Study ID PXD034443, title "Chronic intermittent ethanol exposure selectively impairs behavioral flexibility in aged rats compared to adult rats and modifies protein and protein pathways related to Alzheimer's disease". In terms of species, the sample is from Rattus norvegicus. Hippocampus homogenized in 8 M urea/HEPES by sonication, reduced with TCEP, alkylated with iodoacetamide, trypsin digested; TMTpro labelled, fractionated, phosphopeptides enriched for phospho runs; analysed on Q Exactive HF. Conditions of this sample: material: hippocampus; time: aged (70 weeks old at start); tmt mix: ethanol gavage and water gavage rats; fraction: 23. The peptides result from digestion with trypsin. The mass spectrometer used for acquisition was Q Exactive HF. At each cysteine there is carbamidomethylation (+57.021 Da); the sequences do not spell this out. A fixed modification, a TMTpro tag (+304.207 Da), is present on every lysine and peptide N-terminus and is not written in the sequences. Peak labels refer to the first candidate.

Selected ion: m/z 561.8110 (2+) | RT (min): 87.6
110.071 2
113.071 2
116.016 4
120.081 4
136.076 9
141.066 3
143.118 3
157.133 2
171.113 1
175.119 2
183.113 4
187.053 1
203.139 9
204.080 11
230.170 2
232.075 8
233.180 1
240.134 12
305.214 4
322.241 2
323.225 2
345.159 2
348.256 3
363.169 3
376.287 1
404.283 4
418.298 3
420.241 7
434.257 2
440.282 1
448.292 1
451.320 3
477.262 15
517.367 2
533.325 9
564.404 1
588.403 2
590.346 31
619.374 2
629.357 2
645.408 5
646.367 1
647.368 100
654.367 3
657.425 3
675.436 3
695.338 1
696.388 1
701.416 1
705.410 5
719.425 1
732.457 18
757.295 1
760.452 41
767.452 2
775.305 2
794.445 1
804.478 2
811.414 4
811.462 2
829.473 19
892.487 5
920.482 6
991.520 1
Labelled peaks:
GL-CO internal 143.118
GL internal 171.113
y2 203.139
CA-CO internal 204.080
CA internal 232.075
whole tag 305.214
y3-H2O 345.159
y3 363.169
b1 420.241
b2 477.262
b3 590.346
a4 619.374
b4-H2O 629.357
b4 647.368
a5 732.457
b5 760.452
a6 892.487
b6 920.482
b7 991.520
Suggested sequence: DGLGLCAL
Conf.: 99%
Chemical formula: C42[13C]7H84N10[15N]2O15S
Mass error: -0.1 ppm
Matched intensity: 65%
Bonds covered: 7 of 7
Protein's organism: Rattus norvegicus
Measured neutral mass: 1121.607 Da